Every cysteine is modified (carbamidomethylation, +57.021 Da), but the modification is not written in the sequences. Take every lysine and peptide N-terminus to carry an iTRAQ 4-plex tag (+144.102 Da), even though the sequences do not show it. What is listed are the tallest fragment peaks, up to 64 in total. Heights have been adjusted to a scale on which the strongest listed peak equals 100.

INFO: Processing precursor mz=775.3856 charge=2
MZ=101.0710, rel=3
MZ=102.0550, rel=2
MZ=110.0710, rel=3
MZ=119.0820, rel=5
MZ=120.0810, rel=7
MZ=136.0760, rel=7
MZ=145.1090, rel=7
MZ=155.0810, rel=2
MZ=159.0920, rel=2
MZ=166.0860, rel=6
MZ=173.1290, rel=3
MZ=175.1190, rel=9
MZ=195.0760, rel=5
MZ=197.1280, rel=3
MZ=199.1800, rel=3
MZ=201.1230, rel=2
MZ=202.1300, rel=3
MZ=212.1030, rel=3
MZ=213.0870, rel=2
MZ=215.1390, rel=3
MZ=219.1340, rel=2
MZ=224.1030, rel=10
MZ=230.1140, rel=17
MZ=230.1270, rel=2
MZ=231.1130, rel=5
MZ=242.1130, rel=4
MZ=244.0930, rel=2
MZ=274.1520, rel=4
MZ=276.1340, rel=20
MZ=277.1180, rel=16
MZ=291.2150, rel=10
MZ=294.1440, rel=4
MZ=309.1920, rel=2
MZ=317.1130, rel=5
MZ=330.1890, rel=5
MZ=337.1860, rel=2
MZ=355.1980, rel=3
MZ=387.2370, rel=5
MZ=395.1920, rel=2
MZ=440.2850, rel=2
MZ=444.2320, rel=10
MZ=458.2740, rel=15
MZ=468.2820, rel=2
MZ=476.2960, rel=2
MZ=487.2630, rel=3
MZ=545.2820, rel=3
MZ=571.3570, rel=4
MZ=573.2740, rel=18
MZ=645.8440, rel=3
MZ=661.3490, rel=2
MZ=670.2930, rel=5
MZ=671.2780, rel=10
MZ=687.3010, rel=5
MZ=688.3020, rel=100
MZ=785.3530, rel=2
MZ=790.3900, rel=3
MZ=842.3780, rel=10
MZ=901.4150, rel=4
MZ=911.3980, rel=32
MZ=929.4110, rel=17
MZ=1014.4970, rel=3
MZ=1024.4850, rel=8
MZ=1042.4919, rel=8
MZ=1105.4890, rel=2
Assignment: GQNEDPGSLLTQF - 0.99
Chemical formula: C64[13C]3H104N17[15N]O24
Explained intensity: 77%
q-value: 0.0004
From protein: Amino acid transporter heavy chain SLC3A2 (Slc3a2, P10852)
Protein positions: 404-416
Organism: Mus musculus
Interpreted peaks: {"b5": 688.30, "b8-H2O": 911.40, "y2-H2O": 276.13, "b4": 573.27, "b8": 929.41, "TQ internal": 230.11, "y2-NH3": 277.12, "b7": 842.38, "PGS-H2O internal": 224.10, "b3": 444.23, "b5-NH3": 671.28, "b9": 1042.49, "b9-H2O": 1024.49, "imm. F": 120.08, "cleaved tag": 145.11, "y1": 166.09, "b5-H2O": 670.29, "b2": 330.19, "a8": 901.42, "PGS internal": 242.11, "y2": 294.14, "LT internal": 215.14, "imm. Q": 101.07, "LT-H2O internal": 197.13, "TQ-H2O internal": 212.10, "a4": 545.28, "b1": 202.13, "a9": 1014.50, "SL-CO internal": 173.13, "PGSL internal": 355.20, "y3": 395.19, "imm. E": 102.06, "PG internal": 155.08, "PGSLL internal": 468.28, "b6": 785.35, "SL internal": 201.12, "NE internal": 244.09, "DP internal": 213.09}

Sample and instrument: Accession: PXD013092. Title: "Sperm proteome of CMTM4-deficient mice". In terms of species, the sample is from Mus musculus. Recorded for this sample: material: sperm; itraq mix: Cmtm4 knockout and wild type. Enzymatic digestion was performed using trypsin. MS/MS acquired on Q Exactive.